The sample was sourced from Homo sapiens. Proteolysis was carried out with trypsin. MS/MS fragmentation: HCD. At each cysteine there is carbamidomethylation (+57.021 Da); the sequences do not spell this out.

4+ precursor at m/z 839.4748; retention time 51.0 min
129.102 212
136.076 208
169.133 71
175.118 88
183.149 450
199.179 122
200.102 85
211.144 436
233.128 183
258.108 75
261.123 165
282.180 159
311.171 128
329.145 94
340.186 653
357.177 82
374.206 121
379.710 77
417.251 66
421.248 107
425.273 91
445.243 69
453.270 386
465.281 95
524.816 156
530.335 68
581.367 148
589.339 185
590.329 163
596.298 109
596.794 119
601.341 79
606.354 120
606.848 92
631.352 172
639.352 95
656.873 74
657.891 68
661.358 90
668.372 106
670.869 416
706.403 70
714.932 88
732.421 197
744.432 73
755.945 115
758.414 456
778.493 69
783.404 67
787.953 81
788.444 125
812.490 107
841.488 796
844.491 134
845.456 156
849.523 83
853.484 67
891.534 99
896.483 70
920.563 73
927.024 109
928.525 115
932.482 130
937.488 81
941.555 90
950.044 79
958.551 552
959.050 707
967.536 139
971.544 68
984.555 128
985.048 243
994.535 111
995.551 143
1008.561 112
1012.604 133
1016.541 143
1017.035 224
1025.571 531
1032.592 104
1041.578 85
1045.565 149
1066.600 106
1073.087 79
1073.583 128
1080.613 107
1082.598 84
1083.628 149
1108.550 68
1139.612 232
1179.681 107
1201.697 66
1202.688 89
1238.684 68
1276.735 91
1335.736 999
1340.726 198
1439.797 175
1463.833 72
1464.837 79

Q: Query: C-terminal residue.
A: Residue: arginine (R).

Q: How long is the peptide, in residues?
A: Residues: 30.

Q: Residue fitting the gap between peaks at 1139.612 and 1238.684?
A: For a gap of 99.072, the match is valine (V), with residue mass 99.068.

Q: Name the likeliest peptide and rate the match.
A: YPLALNRIAAQEVPIEIKPVNPSPLSQLQR
Match probability: 0.99
Runners-up: n/a

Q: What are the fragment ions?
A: immonium Y = 136.076, y1+ = 175.118, PL-CO internal = 183.149, AQ internal = 200.102, PL internal = 211.144, a2+ = 233.128, QE internal = 258.108, b2+ = 261.123, PLA internal = 282.180, PVN internal = 311.171, AQE internal = 329.145, PIE internal = 340.186, QEV internal = 357.177, b3+ = 374.206, a4+ = 417.251, y7++ = 421.248, b4+ = 445.243, PIEI internal = 453.270, PIEIK internal = 581.367, b11++ = 606.354, y5+ = 631.352, y12++ = 668.372, b12++ = 670.869, b19+++ = 706.403, y13++ = 732.421, y6+ = 744.432, y7+ = 841.488, y15++ = 853.484, y8+ = 928.525, b8+ = 941.555, y17-NH3++ = 950.044, y17++ = 958.551, y17++ isotope = 959.050, y9+ = 1025.571, b10-NH3+ = 1066.600, b10+ = 1083.628, y10+ = 1139.612, y11+ = 1238.684, y12+ = 1335.736, b12+ = 1340.726, b13+ = 1439.797, y13+ = 1463.833, y13+ isotope = 1464.837

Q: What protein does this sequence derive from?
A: Acyl-coenzyme A thioesterase 8 (ACOT8, O14734), residues 171 to 200.

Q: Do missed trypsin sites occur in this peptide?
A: 1 found, after R7.